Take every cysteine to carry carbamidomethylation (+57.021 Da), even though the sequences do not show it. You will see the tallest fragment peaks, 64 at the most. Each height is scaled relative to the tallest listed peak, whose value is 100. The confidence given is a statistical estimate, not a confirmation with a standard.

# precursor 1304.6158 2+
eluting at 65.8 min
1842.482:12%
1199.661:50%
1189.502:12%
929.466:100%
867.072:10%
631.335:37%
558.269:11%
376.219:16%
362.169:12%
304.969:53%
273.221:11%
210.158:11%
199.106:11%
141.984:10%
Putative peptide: TPYTPNNQYQMLLDPSNPSAGTAK 60%; none of these 40%
Measured neutral mass: 2607.217 Da
Labelled peaks: b2 = 199.106; b3 = 362.169; y4 = 376.219; y7 = 631.335; y10 = 929.466

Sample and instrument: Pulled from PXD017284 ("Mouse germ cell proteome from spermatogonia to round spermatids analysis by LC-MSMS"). Sample species: Mus musculus. Sample conditions: material: male germ cells; fraction: fraction 3. Protein cleavage by trypsin. The peptide ions were fragmented by HCD; the mass spectrometer was Q Exactive HF.